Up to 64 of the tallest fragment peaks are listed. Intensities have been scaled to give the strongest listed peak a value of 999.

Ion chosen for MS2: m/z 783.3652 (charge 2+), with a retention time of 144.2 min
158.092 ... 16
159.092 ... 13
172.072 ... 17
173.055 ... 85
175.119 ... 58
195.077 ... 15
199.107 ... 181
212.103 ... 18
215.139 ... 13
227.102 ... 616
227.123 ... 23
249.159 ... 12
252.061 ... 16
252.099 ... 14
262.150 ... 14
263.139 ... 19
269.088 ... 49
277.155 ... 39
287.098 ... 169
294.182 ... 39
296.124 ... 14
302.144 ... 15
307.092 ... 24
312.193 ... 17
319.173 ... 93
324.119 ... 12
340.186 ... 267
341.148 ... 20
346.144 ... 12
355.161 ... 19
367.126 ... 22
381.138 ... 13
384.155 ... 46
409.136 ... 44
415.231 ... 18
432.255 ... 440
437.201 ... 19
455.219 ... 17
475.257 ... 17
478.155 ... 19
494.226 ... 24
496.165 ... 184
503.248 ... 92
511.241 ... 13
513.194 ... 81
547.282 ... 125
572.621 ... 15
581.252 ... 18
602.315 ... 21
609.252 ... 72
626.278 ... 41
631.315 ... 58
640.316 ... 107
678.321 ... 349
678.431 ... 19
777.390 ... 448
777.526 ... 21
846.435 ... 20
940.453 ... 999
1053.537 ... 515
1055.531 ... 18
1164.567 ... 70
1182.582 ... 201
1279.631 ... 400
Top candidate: DGNPEIYVMDLGSR [0.99]
Molecular formula: C66H104N18O24S
Calculated mass: 1564.7192 Da
Share of listed intensity explained: 92%
Backbone bonds with an ion: 12 of 13
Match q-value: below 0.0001
From protein: Tol-Pal system protein TolB (tolB, P50601)
Taxon: Pseudomonas aeruginosa
Fragment matches:
- 175.119: y1
- 262.150: y2
- 319.173: y3
- 432.255: y4
- 547.282: y5
- 678.321: y6
- 777.390: y7
- 940.453: y8
- 1053.537: y9
- 1182.582: y10
- 1279.631: y11
- 640.316: y11^2+
- 173.055: b2
- 287.098: b3
- 384.155: b4
- 513.194: b5
- 626.278: b6
- 158.092: y1-17
- 302.144: y3-17
- 415.231: y4-17
- 1164.567: y10-18
- 631.315: y11-18^2+
- 269.088: b3-18
- 367.126: b4-17
- 496.165: b5-17
- 609.252: b6-17
- 172.072: int. GN
- 199.107: int. PE-28
- 212.103: int. NP
- 227.102: int. PE
- 249.159: int. IY-28
- 263.139: int. YV
- 277.155: int. IY
- 340.186: int. PEI
- 346.144: int. VMD
- 503.248: int. PEIY
- 602.315: int. PEIYV

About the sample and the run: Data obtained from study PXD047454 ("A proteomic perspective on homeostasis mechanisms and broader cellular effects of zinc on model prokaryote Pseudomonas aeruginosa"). The analysed material came from Pseudomonas aeruginosa PAO1. Conditions of this sample: material: cells; medium: M9 minimal medium; time: 16 h (mid-log phase). Peptides were produced with trypsin as the protease. The instrument in this experiment was Q Exactive.